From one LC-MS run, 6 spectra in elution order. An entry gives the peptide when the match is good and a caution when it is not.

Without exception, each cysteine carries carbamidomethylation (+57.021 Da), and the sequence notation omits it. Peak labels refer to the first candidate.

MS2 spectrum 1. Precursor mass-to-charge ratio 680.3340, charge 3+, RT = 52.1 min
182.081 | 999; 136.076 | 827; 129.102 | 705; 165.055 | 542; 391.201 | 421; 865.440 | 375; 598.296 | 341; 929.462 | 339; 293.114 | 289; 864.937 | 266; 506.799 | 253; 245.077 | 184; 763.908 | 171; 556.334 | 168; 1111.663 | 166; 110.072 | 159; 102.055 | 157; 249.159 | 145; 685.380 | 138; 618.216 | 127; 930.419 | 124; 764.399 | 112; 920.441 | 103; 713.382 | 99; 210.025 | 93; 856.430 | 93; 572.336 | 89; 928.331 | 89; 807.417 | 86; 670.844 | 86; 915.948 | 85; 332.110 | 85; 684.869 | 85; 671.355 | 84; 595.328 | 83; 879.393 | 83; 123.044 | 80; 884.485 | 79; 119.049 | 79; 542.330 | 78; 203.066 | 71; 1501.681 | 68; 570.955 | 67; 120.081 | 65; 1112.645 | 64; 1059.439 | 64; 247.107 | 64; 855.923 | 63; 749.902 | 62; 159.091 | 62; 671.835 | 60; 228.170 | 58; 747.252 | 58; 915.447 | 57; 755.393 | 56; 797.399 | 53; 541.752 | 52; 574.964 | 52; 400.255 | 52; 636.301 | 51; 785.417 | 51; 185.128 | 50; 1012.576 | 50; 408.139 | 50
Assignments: E immonium at 102.06; Y immonium at 136.08; y1+ at 182.08; internal SD at 203.07; b2+ at 228.17; internal DE at 245.08; y2-H2O+ at 293.11; internal SDE at 332.11; b4+ at 400.26; y3-H2O+ at 408.14; b10++ at 506.80; b11++ at 556.33; b6+ at 572.34; internal PCGTSD at 618.22; b13++ at 684.87; b14++ at 713.38; b15-NH3++ at 755.39; b15++ at 763.91; b16++ at 807.42; b17-H2O++ at 855.92; b17-NH3++ at 856.43; b17++ at 864.94; b17++ iso1 at 865.44; b18-H2O++ at 920.44; y8+ at 928.33; b18++ at 929.46; b10+ at 1012.58; b11+ at 1111.66
Peptide call: KVTATANLGRVPCGTSDEY
How sure: confident, 99%

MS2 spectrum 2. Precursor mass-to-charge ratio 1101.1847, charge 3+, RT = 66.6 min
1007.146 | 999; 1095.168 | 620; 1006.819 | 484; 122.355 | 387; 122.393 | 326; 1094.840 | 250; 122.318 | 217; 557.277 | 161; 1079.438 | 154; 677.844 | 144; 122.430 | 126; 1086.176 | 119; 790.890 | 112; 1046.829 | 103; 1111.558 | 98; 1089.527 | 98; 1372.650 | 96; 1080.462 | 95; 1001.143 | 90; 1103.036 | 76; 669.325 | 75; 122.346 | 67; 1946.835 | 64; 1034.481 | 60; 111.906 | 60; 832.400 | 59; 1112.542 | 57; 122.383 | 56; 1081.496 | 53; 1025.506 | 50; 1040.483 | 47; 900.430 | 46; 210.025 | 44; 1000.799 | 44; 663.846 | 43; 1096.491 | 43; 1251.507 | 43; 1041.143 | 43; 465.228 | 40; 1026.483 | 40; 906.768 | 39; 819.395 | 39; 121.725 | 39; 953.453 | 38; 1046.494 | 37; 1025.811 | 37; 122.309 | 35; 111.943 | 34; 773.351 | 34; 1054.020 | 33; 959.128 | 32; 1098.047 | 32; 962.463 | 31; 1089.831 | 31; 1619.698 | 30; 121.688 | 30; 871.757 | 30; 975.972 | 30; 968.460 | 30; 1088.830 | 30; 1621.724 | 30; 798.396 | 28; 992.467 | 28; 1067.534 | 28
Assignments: b7++ at 465.23; b4+ at 557.28; b12-NH3++ at 669.33; b12++ at 677.84; b6+ at 773.35; b14++ at 790.89; b15-H2O++ at 832.40; b18++ at 975.97; b19++ at 1025.51; b20-NH3++ at 1067.53; y9+ at 1079.44; precursor-H2O+++ at 1094.84; precursor-NH3+++ at 1095.17; b21-NH3++ at 1103.04; b21++ at 1111.56; y26++ at 1372.65
Peptide call: RERDSERAPASVPETPTAVTAPHSSSWDTY as its M+1 isotope
How sure: fairly confident, 90%

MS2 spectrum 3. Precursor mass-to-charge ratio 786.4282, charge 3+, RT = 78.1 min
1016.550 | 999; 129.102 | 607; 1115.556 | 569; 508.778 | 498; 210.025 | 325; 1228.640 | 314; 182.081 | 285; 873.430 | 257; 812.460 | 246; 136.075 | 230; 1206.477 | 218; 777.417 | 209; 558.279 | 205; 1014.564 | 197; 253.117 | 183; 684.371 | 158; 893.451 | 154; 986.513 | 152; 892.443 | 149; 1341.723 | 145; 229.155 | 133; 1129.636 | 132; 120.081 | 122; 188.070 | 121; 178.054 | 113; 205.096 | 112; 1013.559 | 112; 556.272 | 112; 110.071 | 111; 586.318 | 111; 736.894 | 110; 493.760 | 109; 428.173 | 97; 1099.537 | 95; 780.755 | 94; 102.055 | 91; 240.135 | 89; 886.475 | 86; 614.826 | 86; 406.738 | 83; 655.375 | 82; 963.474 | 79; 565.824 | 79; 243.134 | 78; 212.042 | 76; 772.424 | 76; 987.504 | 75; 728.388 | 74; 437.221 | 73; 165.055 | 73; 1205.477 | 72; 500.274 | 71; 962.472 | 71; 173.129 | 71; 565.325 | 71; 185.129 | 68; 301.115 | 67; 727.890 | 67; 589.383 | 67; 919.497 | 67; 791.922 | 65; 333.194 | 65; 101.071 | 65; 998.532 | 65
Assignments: Q immonium at 101.07; E immonium at 102.06; y1+ at 205.10; b2-H2O+ at 240.14; internal EI at 243.13; y2+ at 333.19; internal PTND at 428.17; b8++ at 437.22; b9++ at 493.76; y8++ at 508.78; internal PTNDK at 556.27; b10++ at 558.28; y9++ at 565.33; y9++ iso1 at 565.82; b5+ at 586.32; y4+ at 589.38; b11++ at 614.83; internal PTNDKK at 684.37; precursor-NH3+++ at 780.76; b8+ at 873.43; y15++ at 886.48; y7+ at 919.50; b9+ at 986.51; y8-H2O+ at 998.53; y8+ at 1016.55; b10+ at 1115.56; y9+ at 1129.64; b11+ at 1228.64; b12+ at 1341.72
Peptide call: KESQISAEIELLPTNDKKKW
How sure: confident, 99%

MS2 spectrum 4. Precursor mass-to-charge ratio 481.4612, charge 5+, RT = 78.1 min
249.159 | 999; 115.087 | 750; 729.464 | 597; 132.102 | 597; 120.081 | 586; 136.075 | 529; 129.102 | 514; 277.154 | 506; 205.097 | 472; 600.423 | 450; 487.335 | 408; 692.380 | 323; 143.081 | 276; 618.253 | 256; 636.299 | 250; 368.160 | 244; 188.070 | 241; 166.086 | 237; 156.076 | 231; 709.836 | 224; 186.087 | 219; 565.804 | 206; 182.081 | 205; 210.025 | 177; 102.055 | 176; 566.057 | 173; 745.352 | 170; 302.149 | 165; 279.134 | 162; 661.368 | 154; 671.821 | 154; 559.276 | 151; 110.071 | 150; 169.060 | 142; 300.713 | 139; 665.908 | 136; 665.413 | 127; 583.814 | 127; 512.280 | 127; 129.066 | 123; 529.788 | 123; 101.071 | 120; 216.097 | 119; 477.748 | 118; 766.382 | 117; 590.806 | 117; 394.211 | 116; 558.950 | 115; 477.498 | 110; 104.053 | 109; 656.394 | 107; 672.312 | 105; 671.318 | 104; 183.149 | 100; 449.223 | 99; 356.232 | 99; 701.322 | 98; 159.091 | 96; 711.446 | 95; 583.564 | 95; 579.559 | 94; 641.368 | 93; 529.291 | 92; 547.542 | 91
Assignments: Q immonium at 101.07; E immonium at 102.06; a2+ at 115.09; F immonium at 120.08; y1+ at 132.10; b2+ at 143.08; y5++ at 300.71; y6-H2O++ at 356.23; y4+ at 487.34; y5+ at 600.42; y17+++ at 692.38; y6-H2O+ at 711.45; y6+ at 729.46
Peptide call: AAGQSQVKERNEDFIEIARKL as its M+1 isotope
How sure: fairly confident, 85%

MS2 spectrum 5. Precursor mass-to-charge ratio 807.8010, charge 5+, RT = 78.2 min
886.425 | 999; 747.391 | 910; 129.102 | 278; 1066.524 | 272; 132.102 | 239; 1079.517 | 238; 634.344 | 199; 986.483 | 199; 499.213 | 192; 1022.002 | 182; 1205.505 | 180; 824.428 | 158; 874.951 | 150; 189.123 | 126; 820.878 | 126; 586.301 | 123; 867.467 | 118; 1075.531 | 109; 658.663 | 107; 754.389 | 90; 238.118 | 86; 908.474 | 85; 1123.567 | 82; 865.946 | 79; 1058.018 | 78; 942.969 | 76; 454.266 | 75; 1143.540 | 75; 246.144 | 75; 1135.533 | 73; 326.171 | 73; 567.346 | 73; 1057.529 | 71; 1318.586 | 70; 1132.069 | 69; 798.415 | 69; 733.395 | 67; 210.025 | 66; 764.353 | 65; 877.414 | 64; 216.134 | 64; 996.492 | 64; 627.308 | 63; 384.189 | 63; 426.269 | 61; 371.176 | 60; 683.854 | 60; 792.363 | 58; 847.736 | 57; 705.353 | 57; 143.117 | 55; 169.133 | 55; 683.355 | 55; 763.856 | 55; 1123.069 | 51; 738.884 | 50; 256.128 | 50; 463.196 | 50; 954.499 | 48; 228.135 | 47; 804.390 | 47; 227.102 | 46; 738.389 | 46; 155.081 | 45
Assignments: y1+ at 132.10; internal PG at 155.08; y2+ at 189.12; b2+ at 216.13; internal PE at 227.10; y3-H2O+ at 228.14; internal PGT-H2O at 238.12; y3+ at 246.14; internal PGT at 256.13; internal PVE at 326.17; internal PIC at 371.18; internal PGTQ at 384.19; b4+ at 426.27; internal PVEK at 454.27; y5+ at 463.20; internal PGTQD at 499.21; internal PVEKL at 567.35; b5+ at 586.30; b13++ at 634.34; b6+ at 683.36; b15-H2O++ at 738.39; b15-NH3++ at 738.88; b15++ at 747.39; b7+ at 754.39; b17++ at 824.43; y24+++ at 847.74; b18-H2O++ at 865.95; b8+ at 867.47; b18++ at 874.95; y16-H2O++ at 877.41; y16++ at 886.43; y17++ at 942.97; b9+ at 954.50; y18++ at 986.48; b20++ at 996.49; y19++ at 1022.00; b22-H2O++ at 1066.52; b22++ at 1075.53; y20++ at 1079.52; b23-H2O++ at 1123.07; b23-NH3++ at 1123.57; b23++ at 1132.07; y21++ at 1143.54; y11+ at 1205.51; y12+ at 1318.59
Peptide call: KSPICPALSGKGAPEPGTQDASIPVEKLPRCEEAGCGGL as its M+1 isotope
How sure: confident, 99%

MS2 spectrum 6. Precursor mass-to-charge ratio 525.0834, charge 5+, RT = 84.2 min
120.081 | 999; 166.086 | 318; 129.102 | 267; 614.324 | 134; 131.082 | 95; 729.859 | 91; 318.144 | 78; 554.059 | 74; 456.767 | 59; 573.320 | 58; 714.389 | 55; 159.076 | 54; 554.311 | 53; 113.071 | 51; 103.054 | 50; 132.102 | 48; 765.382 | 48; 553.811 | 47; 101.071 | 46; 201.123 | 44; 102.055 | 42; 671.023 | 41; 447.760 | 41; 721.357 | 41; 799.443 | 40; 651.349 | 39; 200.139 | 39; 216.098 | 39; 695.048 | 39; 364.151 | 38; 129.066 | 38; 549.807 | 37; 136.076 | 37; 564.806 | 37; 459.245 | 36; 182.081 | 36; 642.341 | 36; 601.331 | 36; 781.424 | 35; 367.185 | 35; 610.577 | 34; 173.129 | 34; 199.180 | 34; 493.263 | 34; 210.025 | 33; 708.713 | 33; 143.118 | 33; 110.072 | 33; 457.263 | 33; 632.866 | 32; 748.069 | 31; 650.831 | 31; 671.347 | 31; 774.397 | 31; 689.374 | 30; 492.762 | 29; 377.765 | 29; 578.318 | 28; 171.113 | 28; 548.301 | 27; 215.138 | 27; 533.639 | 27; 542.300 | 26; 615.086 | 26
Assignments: Q immonium at 101.07; E immonium at 102.06; F immonium at 120.08; a2+ at 131.08; b2+ at 159.08; y1+ at 166.09; internal IS-CO at 173.13; internal AK at 200.14; internal IS at 201.12; internal TI at 215.14; internal QS at 216.10; y3-NH3+ at 364.15; b9-H2O++ at 447.76; b9++ at 456.77; b11++ at 564.81; b6+ at 614.32; b7+ at 671.35; b20+++ at 714.39; b14-NH3++ at 721.36; b14++ at 729.86; b15++ at 765.38; b8-H2O+ at 781.42; b8+ at 799.44
Peptide call: GTIRADGKISEQSDAKLKEIVTNF as its M+1 isotope
How sure: leaning, 70%
Runners-up: GTIRADGKISEQSDAKLKEIVTN[Deamidated]F - doubtful, 20%
The 1 Da shift has two readings: isotope or deamidation.

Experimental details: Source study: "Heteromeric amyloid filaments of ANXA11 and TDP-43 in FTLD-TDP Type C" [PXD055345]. The sample was obtained from Homo sapiens. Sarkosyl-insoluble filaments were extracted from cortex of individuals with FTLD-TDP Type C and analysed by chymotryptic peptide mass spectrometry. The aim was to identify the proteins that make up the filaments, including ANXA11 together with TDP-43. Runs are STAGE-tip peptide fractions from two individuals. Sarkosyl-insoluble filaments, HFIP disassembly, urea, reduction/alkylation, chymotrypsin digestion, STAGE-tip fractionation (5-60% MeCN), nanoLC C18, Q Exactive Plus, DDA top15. Sample details: material: prefrontal cortex, sarkosyl-insoluble filament extract; clinical group: FTLD-TDP type C; extract: sarkosyl-insoluble, chymotrypsin digest; fraction: 4. Protease used: chymotrypsin. The instrument was Q Exactive Plus, and the fragmentation method was HCD.